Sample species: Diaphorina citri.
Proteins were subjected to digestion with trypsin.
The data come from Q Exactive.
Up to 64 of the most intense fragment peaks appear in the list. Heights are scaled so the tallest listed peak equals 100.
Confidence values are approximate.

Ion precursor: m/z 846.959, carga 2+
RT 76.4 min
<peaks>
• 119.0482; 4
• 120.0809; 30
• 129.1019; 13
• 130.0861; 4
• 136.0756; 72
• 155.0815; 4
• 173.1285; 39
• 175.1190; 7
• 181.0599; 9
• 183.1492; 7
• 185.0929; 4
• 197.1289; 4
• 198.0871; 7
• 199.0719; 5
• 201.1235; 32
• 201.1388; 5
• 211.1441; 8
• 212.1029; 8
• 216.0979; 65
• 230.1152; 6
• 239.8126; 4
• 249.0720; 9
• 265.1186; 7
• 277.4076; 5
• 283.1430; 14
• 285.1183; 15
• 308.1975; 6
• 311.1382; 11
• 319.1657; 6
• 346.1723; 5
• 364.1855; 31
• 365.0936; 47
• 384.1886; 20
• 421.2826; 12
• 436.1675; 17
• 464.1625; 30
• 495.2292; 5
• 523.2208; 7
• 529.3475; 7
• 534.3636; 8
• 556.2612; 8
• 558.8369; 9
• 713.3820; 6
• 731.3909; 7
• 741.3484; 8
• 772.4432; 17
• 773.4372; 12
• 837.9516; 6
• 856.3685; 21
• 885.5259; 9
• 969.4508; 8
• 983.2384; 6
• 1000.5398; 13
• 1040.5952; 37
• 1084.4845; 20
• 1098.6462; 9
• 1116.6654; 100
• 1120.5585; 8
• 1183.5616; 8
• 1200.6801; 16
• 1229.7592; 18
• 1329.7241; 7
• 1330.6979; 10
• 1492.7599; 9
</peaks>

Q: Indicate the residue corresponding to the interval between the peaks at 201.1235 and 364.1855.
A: The gap equals 163.0620 and corresponds to tyrosine (Y), which has a residue mass of 163.0633.

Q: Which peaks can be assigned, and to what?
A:
y1	175.1190
y4	529.3475
y6	772.4432
y7	885.5259
y8	1000.5398
y10	1200.6801
y11	1329.7241
y12	1492.7599
b2	201.1235
b3	364.1855
b3-H2O	346.1723
a2	173.1285
precursor-H2O^2	837.9516
Y immonium	136.0756

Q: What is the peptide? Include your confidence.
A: TVYESLDIGWQLLR
P(correct): 0.90
Lower-ranked matches: nothing close

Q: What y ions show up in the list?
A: y1, y4, y6, y7, y8, y10, y11 and y12.

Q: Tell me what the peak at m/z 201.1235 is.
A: It is b2 at m/z 201.1235: the first 2 residues (TV), charge 1+.

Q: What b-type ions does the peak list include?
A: b2 and b3.

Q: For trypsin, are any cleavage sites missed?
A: None were missed.